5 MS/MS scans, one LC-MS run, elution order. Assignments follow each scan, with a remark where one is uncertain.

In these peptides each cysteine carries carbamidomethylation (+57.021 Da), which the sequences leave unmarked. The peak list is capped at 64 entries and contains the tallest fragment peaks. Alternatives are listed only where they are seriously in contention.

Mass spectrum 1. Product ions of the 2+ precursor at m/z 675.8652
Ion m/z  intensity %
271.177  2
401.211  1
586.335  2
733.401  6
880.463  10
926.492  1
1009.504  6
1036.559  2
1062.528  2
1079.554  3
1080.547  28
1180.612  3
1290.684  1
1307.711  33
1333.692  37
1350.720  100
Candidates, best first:
  K(+43.01)VAEFFGKEPR (confidence 70%)
  (+43.01)-KVAEFFGKEPR (confidence 15%)
  something unlisted (confidence 15%)
Protein: Chaperone protein DnaK (dnaK, P0A6Z0)
Location: 352-362
Measured neutral mass: 1349.716 Da
Annotation under the best match: y3 401.21; y5 586.34; y6 733.40; y7 880.46; y8 1009.50; y9 1080.55; b2 271.18; b9 1079.55; b9-NH3 1062.53; parent 1350.72

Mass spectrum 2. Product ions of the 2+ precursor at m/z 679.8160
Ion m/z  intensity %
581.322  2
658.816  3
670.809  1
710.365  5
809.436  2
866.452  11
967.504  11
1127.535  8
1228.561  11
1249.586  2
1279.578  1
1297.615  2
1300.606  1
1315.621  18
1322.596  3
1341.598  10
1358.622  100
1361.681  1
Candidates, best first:
  (+43.01)-STCTGVEMFRK (confidence 85%)
  something unlisted (confidence 15%)
Cleavages seen: 6 of 10
Protein: Elongation factor Tu (tufA, P0A6N3)
Location: 254-264
Measured neutral mass: 1357.617 Da
Order taken from the database: S1-T2, M8-K11
Annotation: y4 581.32; y5 710.37; y6 809.44; y7 866.45; y8 967.50; y9 1127.54; parent-H2O(2+) 670.81; parent 1358.62

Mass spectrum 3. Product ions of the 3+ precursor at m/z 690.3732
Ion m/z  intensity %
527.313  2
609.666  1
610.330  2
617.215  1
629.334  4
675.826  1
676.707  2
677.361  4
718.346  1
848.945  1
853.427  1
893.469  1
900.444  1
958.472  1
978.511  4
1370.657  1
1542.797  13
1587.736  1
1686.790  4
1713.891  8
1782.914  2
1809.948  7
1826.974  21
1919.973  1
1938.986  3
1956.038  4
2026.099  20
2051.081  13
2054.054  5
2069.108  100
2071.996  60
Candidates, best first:
  IELK(+43.01)GIDFKEDGNILGHK (confidence 35%)
  something unlisted (confidence 65%)
Measured neutral mass: 2068.098 Da
Annotation: y11(2+) 629.33; y14 1542.80; y15 1713.89; y16 1826.97; y16(3+) 609.67; y17 1956.04; y17(2+) 978.51; b4 527.31; b16(2+) 893.47; y15-NH3(2+) 848.95; y16-NH3 1809.95; y17-NH3 1938.99; parent 2069.11

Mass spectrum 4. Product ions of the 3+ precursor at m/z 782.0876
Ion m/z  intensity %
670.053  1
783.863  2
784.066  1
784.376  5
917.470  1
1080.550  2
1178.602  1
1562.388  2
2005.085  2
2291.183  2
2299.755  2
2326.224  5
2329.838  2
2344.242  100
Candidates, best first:
  (+43.01)-RIINEPTAAALAYGLDKGTGNR (confidence 30%)
  something unlisted (confidence 70%)
Measured neutral mass: 2343.241 Da
Annotation: y9 917.47; y10 1080.55; parent 2344.24

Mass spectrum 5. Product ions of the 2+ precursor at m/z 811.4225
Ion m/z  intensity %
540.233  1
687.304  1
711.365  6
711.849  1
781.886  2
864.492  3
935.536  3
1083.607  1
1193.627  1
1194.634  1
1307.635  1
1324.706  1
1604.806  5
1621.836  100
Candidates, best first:
  SLN(-17.03)NQFASFIDKVR (confidence 30%)
  SLNNQ(-17.03)FASFIDKVR (confidence 5%)
  something unlisted (confidence 65%)
Measured neutral mass: 1620.830 Da
Annotation under the best match: y7 864.49; y8 935.54; y11 1324.71; y12(2+) 711.37; b5 540.23; b6 687.30; y10-NH3 1193.63; parent 1621.84; y10-NH3 iso1 1194.63

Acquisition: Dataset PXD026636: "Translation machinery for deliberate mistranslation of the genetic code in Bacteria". Sample origin: Escherichia coli. Affinity-purified GFP-mCherry from E. coli; reduction, alkylation, trypsin and chymotrypsin digestion; nanoElute nanoLC on 15 cm C18 column, 21 min gradient; timsTOF Pro with trapped ion mobility. Proteins were proteolysed with trypsin. What were the spectra measured on? timsTOF Pro.